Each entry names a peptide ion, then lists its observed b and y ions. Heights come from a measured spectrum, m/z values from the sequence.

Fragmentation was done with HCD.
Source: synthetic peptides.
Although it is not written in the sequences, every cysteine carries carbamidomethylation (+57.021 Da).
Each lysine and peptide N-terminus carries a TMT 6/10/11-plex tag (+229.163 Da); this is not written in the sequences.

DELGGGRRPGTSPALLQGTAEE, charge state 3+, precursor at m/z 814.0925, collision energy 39
(148.060, 69) y1
(277.103, 23) y2
(345.197, 100) b1
(348.140, 8) y3
(457.748, 15) b7 2+
(474.240, 85) b2
(535.799, 17) b8 2+
(584.325, 4) b9 2+
(587.324, 29) b3
(612.836, 4) b10 2+
(644.345, 19) b4
(663.360, 8) b11 2+
(701.367, 15) b5
(706.876, 8) b12 2+
(755.402, 31) b13 2+
(758.388, 12) b6
(790.921, 79) b14 2+
(847.463, 62) b15 2+
(904.005, 31) b16 2+
(914.489, 8) b7
(968.034, 10) b17 2+
(996.545, 8) b18 2+
(1048.540, 6) y21 2+

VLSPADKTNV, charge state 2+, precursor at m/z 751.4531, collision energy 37
(329.239, 100) b1
(442.323, 62) b2
(487.279, 3) y7 2+
(529.355, 57) b3
(585.368, 12) b7 2+
(635.892, 11) b8 2+
(690.435, 54) y4
(692.914, 21) b9 2+
(697.445, 6) b5
(805.462, 9) y5
(812.472, 37) b6
(876.499, 4) y6
(973.552, 45) y7
(1060.584, 27) y8
(1173.668, 28) y9

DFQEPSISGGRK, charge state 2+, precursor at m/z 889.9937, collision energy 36
(345.197, 53) b1
(376.276, 29) y1
(492.266, 23) b2
(515.814, 28) y8 2+
(532.377, 2) y2
(580.335, 4) y9 2+
(589.398, 2) y3
(620.324, 40) b3
(644.365, 3) y10 2+
(646.420, 6) y4
(702.359, 9) b11 2+
(717.899, 47) y11 2+
(733.452, 13) y5
(749.367, 64) b4
(846.419, 3) b5
(846.536, 3) y6
(933.452, 5) b6
(1030.621, 100) y8
(1046.536, 6) b7
(1133.568, 3) b8
(1159.663, 19) y9
(1190.589, 2) b9
(1247.611, 2) b10
(1287.722, 15) y10
(1403.712, 6) b11
(1434.790, 27) y11

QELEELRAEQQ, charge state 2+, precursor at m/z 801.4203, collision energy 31
(147.076, 24) y1
(275.135, 22) y2
(358.229, 37) b1
(487.271, 46) b2
(564.317, 22) b7 2+
(600.355, 28) b3
(631.316, 12) y5
(664.356, 52) b9 2+
(728.386, 58) b10 2+
(729.398, 83) b4
(744.400, 64) y6
(858.441, 100) b5
(873.442, 32) y7
(971.525, 23) b6
(1002.485, 22) y8
(1115.569, 45) y9
(1244.612, 53) y10

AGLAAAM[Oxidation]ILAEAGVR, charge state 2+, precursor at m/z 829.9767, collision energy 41
(175.119, 70) y1
(274.187, 5) y2
(301.207, 56) b1
(331.209, 13) y3
(358.229, 81) b2
(402.246, 100) y4
(471.313, 90) b3
(531.289, 8) y5
(542.350, 78) b4
(602.326, 13) y6
(613.387, 68) b5
(684.424, 66) b6
(715.410, 15) y7
(828.494, 16) y8
(831.460, 18) b7
(944.544, 5) b8
(1057.628, 1) b9

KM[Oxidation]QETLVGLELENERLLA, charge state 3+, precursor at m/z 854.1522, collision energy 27
(603.352, 67) b6 2+
(652.886, 100) b7 2+
(681.397, 33) b8 2+
(737.939, 33) b9 2+
(802.460, 67) b10 2+
(1256.684, 67) y11

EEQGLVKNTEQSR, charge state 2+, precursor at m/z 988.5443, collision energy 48
(175.119, 70) y1
(262.151, 17) y2
(359.213, 100) b1
(390.210, 46) y3
(488.255, 72) b2
(519.252, 16) y4
(616.314, 46) b3
(620.300, 9) y5
(673.335, 81) b4
(734.343, 11) y6
(786.419, 54) b5
(885.488, 26) b6

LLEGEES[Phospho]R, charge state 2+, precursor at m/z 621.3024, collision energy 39
(175.119, 64) y1
(343.254, 100) b1
(456.338, 58) b2
(585.381, 60) b3
(642.402, 39) b4
(771.445, 68) b5
(900.488, 14) b6

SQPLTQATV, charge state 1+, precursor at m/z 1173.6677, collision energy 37
(219.134, 2) y2
(317.202, 50) b1
(445.261, 100) b2
(542.314, 14) b3
(655.398, 30) b4
(729.414, 3) y7
(756.445, 18) b5
(884.504, 17) b6
(955.541, 7) b7
(1056.589, 2) b8